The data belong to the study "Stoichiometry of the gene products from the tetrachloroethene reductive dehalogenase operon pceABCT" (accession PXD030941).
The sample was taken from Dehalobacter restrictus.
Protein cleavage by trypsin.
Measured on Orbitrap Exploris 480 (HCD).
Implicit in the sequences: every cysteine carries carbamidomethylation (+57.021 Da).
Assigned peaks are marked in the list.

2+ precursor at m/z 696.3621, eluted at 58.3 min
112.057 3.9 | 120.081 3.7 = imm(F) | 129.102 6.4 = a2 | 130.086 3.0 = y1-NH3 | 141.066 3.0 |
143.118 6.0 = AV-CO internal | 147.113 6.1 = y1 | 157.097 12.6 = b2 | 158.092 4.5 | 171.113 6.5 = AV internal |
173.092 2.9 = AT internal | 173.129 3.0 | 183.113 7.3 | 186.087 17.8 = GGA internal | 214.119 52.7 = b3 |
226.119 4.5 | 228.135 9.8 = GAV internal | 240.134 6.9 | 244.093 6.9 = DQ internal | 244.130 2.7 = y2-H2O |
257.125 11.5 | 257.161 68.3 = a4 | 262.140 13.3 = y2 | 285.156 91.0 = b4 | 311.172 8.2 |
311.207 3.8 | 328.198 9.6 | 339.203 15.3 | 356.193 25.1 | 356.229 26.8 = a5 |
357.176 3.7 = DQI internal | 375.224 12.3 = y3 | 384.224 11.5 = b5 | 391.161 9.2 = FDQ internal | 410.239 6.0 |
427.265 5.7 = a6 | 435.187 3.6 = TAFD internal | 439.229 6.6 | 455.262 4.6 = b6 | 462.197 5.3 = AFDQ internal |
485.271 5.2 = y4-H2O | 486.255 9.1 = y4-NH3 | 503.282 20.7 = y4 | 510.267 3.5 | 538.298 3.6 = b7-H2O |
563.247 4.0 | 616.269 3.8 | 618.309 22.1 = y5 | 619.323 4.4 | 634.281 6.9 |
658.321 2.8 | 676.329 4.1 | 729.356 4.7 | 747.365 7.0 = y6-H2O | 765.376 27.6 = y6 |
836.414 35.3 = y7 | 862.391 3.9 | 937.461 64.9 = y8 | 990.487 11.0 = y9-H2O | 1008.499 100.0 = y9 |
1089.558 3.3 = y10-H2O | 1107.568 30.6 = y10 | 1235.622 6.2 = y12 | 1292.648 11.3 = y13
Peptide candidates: {"VGGAVATAFDQIDK": "almost certain"}
Modifications: none; Theoretical neutral mass: 1390.7092 Da; Error: +0.3 ppm; Share of listed intensity explained: 83%; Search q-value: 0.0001; Source protein: Elongation factor Tu (tuf, A0A857DGL7); Location: 39-52; Observed mass: 1390.710 Da